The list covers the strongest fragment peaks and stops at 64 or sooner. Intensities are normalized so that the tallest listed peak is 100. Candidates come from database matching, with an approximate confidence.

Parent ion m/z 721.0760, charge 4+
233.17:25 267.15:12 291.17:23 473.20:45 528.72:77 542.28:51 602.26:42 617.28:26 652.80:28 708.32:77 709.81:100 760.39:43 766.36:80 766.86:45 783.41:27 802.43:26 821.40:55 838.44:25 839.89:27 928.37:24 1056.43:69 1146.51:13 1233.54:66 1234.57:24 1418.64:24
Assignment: TM[+15.9949]EPHSASAQFFINASDNDFLNHSGK [very likely]
Chemical formula: C124H181N35O43S; Share of listed intensity explained: 59%; Bond coverage: 10 of 25; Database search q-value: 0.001; Protein: Peptidyl-prolyl cis-trans isomerase (ppiB, Q88IU6); Organism: Pseudomonas putida; Measured neutral mass: 2880.275 Da; Order not fixed by the main ion series: T1-A9, D17-D19, F20-H23, S24-K26
Peaks accounted for: 709.81 y13++, 766.36 y14++, 528.72 b10++, 1056.43 b10, 1233.54 y11, 602.26 b11++, 652.80 y12++, 839.89 y15++, 802.43 y7, 617.28 y11++, 928.37 b9, 1418.64 y13, 291.17 y3, 1146.51 y10

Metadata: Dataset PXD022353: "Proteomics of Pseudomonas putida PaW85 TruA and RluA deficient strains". The specimen is from Pseudomonas putida KT2440. Experimental condition: strain: PaW85 (KT2440 isogenic); material: whole cells; genotype: rluA deletion; medium: M9 glucose + casamino acids; time: mid-log phase. Protease for the digest: trypsin. The data come from LTQ Orbitrap XL.